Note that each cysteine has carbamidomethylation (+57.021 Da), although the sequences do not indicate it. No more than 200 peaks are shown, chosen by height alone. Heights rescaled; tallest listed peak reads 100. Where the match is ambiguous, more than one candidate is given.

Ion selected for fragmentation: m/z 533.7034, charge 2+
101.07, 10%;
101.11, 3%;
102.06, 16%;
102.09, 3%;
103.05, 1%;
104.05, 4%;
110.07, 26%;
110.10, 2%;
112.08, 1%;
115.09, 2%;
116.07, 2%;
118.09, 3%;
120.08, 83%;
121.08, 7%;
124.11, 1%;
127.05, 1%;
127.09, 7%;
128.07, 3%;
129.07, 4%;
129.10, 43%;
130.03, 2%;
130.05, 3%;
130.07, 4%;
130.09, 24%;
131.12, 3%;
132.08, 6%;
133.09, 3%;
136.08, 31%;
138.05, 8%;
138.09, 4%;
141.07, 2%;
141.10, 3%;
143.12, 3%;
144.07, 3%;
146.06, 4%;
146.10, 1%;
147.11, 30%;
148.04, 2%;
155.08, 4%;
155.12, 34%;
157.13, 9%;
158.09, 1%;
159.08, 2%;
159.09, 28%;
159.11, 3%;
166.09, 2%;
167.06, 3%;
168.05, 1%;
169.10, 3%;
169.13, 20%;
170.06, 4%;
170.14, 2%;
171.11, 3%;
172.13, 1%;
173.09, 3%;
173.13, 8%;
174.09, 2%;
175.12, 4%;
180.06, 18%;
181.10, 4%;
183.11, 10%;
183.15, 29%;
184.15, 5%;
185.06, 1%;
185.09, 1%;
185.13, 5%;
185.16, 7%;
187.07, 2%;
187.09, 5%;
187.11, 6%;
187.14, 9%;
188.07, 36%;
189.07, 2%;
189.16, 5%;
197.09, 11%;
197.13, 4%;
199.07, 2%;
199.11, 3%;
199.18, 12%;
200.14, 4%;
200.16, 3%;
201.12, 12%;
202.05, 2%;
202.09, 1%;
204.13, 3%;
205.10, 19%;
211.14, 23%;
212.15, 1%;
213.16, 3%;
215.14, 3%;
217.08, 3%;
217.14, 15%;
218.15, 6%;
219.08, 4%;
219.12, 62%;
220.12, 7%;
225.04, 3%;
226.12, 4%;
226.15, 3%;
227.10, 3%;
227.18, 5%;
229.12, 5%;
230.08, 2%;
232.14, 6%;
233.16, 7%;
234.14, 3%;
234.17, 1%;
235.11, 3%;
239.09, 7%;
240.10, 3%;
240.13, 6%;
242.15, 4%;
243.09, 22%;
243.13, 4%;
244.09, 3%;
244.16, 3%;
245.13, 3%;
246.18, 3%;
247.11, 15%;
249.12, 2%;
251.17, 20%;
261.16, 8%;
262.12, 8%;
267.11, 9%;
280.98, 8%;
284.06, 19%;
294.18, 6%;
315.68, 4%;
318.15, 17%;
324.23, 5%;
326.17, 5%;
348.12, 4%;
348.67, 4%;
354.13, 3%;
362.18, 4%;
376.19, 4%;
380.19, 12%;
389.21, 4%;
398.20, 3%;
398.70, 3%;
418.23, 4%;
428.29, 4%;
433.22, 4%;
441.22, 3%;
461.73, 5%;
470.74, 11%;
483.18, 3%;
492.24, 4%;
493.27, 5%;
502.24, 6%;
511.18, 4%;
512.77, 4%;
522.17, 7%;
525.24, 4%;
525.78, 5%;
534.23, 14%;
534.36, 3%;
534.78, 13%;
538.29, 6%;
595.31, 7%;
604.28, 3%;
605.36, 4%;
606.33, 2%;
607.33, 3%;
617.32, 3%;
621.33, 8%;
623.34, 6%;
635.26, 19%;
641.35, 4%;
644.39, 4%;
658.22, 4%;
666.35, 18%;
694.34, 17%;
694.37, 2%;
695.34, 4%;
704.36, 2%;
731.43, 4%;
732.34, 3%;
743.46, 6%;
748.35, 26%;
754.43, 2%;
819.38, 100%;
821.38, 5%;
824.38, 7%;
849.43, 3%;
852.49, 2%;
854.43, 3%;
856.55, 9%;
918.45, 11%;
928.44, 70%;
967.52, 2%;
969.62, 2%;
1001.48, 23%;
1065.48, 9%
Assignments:
205.10	y1 +W
262.12	y2 +G
219.08	b2 +AM[Oxidation]
348.12	b3 +E
511.18	b4 +Y
658.22	b5 +M[Oxidation]
187.09	y1-H2O
155.08	b2-CH4SO
102.06	immonium E
104.05	immonium M
120.08	immonium F
136.08	immonium Y
159.09	immonium W
121.08	immonium F isotope
Call: AM[Oxidation]EYM[Oxidation]FGW
Estimated probability: 0.90
Formula: C49H63N9O14S2; Calculated monoisotopic mass: 1065.3936 Da; Precursor error: -1.3 ppm; Share of listed intensity explained: 14%; Backbone bonds with an ion: 6 of 7; Protein: Nucleoporin NUP35 (nup35, Q6P6X9); Position in protein: 301-308; Species: Danio rerio; Order not fixed by the main ion series: A1-M2

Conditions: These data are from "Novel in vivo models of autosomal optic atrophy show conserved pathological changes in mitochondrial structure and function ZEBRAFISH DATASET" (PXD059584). Material from Danio rerio was analysed. The sample: material: larval heads. enzyme=trypsin. Instrument | Q Exactive. Processing: isotope clusters collapsed and converted to charge 1; other peaks left as measured.